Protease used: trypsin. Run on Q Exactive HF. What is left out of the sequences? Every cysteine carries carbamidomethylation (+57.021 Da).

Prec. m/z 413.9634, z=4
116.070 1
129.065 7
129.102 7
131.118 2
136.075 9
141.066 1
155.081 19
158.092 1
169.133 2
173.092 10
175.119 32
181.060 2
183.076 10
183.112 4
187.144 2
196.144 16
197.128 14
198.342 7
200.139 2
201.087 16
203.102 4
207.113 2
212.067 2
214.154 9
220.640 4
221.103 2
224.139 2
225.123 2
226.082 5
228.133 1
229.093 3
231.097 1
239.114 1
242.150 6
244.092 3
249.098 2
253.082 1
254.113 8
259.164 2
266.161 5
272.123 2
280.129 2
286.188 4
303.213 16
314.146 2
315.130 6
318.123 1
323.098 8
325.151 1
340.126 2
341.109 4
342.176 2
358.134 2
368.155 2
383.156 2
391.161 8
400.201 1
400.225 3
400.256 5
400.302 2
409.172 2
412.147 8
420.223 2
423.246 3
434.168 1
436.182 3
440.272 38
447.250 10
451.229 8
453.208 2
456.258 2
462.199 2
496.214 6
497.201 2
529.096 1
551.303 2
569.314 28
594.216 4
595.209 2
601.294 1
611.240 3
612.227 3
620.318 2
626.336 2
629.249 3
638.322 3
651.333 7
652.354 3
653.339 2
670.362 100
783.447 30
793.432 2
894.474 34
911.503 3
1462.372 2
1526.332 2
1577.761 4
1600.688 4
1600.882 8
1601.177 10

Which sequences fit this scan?
EAAENNLQITEHKR
Match probability: 99%

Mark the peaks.
158.092,y1-NH3
173.092,a2
175.119,y1
183.076,b2-H2O
200.139,int. NL-CO
201.087,b2
203.102,int. TE-CO
214.154,int. LQ-CO
220.640,y3(2+)
226.082,int. EN-H2O
228.133,int. NL
229.093,int. NN
231.097,int. TE
242.150,int. LQ
244.092,int. EN
254.113,b3-H2O
266.161,int. HK
272.123,b3
286.188,y2-NH3
303.213,y2
315.130,int. AEN
340.126,int. ENN-H2O
342.176,int. NNL
358.134,int. ENN
368.155,int. TEH
383.156,b4-H2O
423.246,y3-NH3
440.272,y3
447.250,y7-H2O(2+)
456.258,y7(2+)
497.201,b5-H2O
551.303,y4-H2O
569.314,y4
611.240,b6-H2O
612.227,b6-NH3
629.249,b6
652.354,y5-H2O
653.339,y5-NH3
670.362,y5
783.447,y6
894.474,y7-NH3
911.503,y7

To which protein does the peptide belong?
Paramyosin (P06198), residues 582 to 595; number of other genes with the same peptide: 1.

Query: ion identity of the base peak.
The peak at m/z 670.362 is the ion y5, which here means the last 5 residues (TEHKR), charge 1+.

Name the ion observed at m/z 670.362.
Identity of m/z 670.362: y5 - the last 5 residues (TEHKR), charge 1+.

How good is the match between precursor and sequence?
Calculation gives m/z 413.9642, hence an error of -2.0 ppm.